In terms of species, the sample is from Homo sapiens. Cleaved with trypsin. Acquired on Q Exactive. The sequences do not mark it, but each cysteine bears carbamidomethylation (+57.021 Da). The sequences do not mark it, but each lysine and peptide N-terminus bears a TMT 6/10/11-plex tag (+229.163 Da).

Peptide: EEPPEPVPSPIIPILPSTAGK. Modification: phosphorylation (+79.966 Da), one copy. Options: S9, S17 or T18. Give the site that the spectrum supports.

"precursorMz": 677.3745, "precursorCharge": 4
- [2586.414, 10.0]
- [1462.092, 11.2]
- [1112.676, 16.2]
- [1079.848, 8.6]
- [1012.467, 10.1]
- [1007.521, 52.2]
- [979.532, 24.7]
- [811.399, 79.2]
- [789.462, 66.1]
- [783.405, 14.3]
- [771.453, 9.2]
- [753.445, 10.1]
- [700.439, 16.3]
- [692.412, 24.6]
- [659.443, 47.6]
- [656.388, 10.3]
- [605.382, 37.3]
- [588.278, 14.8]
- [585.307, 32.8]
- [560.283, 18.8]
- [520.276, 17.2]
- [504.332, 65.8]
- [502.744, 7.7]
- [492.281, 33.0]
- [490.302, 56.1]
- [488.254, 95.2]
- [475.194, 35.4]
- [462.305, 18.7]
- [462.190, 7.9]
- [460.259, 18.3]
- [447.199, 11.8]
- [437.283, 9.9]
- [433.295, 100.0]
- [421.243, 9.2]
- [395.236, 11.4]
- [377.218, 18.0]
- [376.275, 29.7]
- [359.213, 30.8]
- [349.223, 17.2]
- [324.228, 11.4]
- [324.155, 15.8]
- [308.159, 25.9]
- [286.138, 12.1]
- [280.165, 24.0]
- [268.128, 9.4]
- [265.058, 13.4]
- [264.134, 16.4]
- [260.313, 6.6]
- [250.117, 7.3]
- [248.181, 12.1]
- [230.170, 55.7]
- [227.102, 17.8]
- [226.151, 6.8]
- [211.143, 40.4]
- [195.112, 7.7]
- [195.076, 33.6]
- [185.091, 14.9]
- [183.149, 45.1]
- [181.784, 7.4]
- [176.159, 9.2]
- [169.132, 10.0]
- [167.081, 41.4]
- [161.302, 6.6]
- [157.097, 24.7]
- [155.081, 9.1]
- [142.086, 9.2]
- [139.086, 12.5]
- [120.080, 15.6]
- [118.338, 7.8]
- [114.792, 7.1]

The modification is placed on S9, which gives EEPPEPVPS[Phospho]PIIPILPSTAGK. Judged by y(5) at 692.412, y(6) at 789.462 and y(9) at 1112.676, the fit is to S9 and not to S17. Checked against y(4) at 605.382, y(5) at 692.412 and y(6) at 789.462: S9 fits, no fit for T18.

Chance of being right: 0.99
Peak assignments: y(1) (376.275), y(2) (433.295), y(3) (504.332), y(4) (605.382), y(5) (692.412), y(6) (789.462), y(6)^2 (395.236), y(9) (1112.676), b(1) (359.213), b(2) (488.254), b(3) (585.307), b(5) (811.399), b(7) (1007.521), y(6)-18 (771.453), a(2) (460.259), a(5) (783.405), a(7) (979.532), internal PS-28 (157.097), internal PS-18 (167.081), internal PI-28 (183.149), internal PS (185.091), internal PP (195.112), internal PI (211.143), internal EP (227.102), internal PS[Phospho] (265.058), internal PST-18 (268.128), internal PST (286.138), internal EPP (324.155), internal PII (324.228), internal PS[Phospho]PI (475.194), internal PPEPV (520.276), internal PS[Phospho]PII (588.278), cleaved tag (230.170)